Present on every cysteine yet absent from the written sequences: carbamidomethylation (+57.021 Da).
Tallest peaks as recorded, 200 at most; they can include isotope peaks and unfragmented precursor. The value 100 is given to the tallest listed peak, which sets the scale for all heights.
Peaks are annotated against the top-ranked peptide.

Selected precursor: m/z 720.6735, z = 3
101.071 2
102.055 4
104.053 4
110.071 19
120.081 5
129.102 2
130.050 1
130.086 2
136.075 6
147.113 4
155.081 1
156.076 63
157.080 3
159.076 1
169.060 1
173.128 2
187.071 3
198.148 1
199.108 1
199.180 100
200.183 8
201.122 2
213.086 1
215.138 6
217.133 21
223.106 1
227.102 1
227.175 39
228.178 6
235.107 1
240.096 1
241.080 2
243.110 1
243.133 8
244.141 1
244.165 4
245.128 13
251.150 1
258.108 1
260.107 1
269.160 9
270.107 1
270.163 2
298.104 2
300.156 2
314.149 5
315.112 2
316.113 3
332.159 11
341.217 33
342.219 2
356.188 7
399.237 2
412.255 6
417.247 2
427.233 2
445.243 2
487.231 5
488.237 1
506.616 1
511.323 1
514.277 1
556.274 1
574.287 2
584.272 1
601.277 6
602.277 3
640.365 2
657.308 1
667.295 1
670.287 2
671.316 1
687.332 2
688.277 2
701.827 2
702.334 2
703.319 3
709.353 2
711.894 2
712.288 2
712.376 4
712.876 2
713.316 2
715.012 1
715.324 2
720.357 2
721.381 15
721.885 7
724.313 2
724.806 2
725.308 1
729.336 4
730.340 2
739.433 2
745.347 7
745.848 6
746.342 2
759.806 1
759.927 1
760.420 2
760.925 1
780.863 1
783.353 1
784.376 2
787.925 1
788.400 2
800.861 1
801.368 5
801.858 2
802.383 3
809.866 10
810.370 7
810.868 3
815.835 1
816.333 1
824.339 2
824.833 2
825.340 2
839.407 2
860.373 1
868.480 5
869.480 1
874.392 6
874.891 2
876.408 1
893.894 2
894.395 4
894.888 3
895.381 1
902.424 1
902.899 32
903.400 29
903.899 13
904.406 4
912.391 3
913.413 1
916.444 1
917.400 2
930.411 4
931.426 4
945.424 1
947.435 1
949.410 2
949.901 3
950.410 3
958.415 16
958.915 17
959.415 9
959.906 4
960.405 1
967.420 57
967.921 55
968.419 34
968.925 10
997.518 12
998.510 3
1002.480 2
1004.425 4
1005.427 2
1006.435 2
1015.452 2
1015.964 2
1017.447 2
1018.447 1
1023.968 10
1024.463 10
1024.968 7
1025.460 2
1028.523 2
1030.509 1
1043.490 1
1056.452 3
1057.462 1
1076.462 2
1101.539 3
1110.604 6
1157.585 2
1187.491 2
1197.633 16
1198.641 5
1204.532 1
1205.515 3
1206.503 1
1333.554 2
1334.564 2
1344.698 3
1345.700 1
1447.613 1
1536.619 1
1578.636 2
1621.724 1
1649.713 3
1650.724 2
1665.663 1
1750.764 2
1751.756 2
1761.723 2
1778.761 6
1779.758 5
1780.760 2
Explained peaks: 156.076 (y(1) +H), 269.160 (y(2) +I), 356.188 (y(3) +S), 487.231 (y(4) +M), 601.277 (y(5) +N), 729.336 (y(6) +Q), 860.373 (y(7) +M), 917.400 (y(8) +G), 1004.425 (y(9) +S), 701.827 (y(12)^2+ +RLE), 745.347 (y(13)^2+ +S), 809.866 (y(14)^2+ +E), 874.392 (y(15)^2+ +E), 967.420 (y(17)^2+ +EG), 1023.968 (y(18)^2+ +L), 227.175 (b(2) +LL), 671.316 (b(6)), 514.277 (b(9)^2+ +SRL), 902.899 (b(16)^2+), 251.150 (y(2)-18), 800.861 (y(14)-18^2+), 958.415 (y(17)-18^2+), 1015.452 (y(18)-17^2+), 893.894 (b(16)-18^2+), 894.395 (b(16)-17^2+), 199.180 (a(2)), 159.076 (int. EG-28), 169.060 (int. EG-18), 173.128 (int. SI-28), 187.071 (int. EG), 201.122 (int. SI), 215.138 (int. LE-28), 243.110 (int. QN), 243.133 (int. LE), 244.141 (int. SR), 260.107 (int. MQ), 298.104 (int. EGE-18), 300.156 (int. LEG), 316.113 (int. EGE), 399.237 (int. RLE), 101.071 (immonium Q), 102.055 (immonium E), 104.053 (immonium M), 110.071 (immonium H), 157.080 (y(1) iso1), 200.183 (a(2) iso1), 228.178 (b(2) iso1), 270.163 (y(2) iso1), 488.237 (y(4) iso1), 602.277 (y(5) iso1), 702.334 (y(12)^2+ iso1), 730.340 (y(6) iso1), 745.848 (y(13)^2+ iso1), 810.370 (y(14)^2+ iso1), 810.868 (y(14)^2+ iso2), 874.891 (y(15)^2+ iso1), 903.400 (b(16)^2+ iso1), 903.899 (b(16)^2+ iso2), 904.406 (b(16)^2+ iso3), 958.915 (y(17)-18^2+ iso1), 959.415 (y(17)-18^2+ iso2), 967.921 (y(17)^2+ iso1), 968.419 (y(17)^2+ iso2), 968.925 (y(17)^2+ iso3), 1005.427 (y(9) iso1), 1006.435 (y(9) iso2), 1024.463 (y(18)^2+ iso1), 1024.968 (y(18)^2+ iso2)
Top candidate: LLEGEESRLESGMQNMSIH [secure]
Modifications: none
Calculated monoisotopic mass: 2158.9987 Da
Mass error: -0.0 ppm
Cleavages seen: 16 of 18
Measured neutral mass: 2158.999 Da
Order taken from the database: E3-G4, R8-L9
Probably mixed in: PFSIEEVEVAPPK, 2+, precursor 721.38. Ions: 147.113 (y(1)), 244.165 (y(2)), 245.128 (b(2)), 332.159 (b(3)), 341.217 (y(3)), 412.255 (y(4)), 445.243 (b(4)), 511.323 (y(5)), 574.287 (b(5)), 640.365 (y(6)), 739.433 (y(7)), 868.480 (y(8)), 997.518 (y(9)), 1030.509 (b(9)), 1101.539 (b(10)), 1110.604 (y(10)), 1197.633 (y(11)), 1344.698 (y(12))

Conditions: Taxon: Homo sapiens. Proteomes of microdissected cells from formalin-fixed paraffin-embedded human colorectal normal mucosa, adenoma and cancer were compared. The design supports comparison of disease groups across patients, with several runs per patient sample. Sample details: material: colorectal tissue, microdissected cells (FFPE); clinical group: normal mucosa. The fragments were produced by HCD.